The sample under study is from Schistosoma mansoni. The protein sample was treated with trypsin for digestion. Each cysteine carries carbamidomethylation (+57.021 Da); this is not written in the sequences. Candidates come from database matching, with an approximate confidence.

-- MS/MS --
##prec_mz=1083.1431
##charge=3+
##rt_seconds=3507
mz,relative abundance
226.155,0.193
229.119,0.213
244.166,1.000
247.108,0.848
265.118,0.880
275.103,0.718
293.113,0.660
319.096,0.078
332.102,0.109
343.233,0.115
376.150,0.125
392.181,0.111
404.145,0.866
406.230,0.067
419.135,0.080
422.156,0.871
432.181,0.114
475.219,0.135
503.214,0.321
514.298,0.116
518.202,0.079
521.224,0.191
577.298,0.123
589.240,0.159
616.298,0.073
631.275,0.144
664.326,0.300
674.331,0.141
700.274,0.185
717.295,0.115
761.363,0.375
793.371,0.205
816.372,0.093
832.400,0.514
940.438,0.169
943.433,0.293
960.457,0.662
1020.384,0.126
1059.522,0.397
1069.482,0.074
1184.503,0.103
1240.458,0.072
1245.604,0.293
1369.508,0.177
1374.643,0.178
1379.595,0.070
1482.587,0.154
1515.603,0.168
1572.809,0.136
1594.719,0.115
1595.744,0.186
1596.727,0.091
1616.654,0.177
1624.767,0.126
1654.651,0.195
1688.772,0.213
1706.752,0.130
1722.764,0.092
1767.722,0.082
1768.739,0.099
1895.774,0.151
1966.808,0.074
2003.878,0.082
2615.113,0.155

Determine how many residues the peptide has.
A total of 28 residues.

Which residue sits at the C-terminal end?
The residue is lysine (K).

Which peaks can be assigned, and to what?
{"y(2) +PK": 244.166, "y(3) +V": 343.233, "y(5) +GN": 514.298, "y(6) +C": 674.331, "y(7) +S": 761.363, "y(8) +A": 832.400, "y(9) +Q": 960.457, "y(10) +V": 1059.522, "y(11) +W": 1245.604, "y(12) +E": 1374.643, "y(14) +GY": 1594.719, "y(18)": 2003.878, "b(2) +EY": 293.113, "b(3) +E": 422.156, "b(4) +V": 521.224, "y(2)-H2O": 226.155, "y(9)-NH3": 943.433, "b(2)-H2O": 275.103, "b(3)-H2O": 404.145, "b(4)-H2O": 503.214, "b(5)-H2O": 616.298, "a(2)": 265.118, "internal-EV": 229.119, "internal-CGN": 332.102, "internal-YEV": 392.181, "internal-SCGN": 419.135}

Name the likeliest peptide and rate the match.
EYEVLCDTSFSGHQGYEWVQASCGNVPK
Assignment confidence: firm
Could also be: none found

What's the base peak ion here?
That peak, m/z 244.166, is y(2): the last 2 residues (PK), charge 1+.

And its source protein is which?
DUF3421 domain-containing protein (A0A5K4FBP2), residues 69 to 96.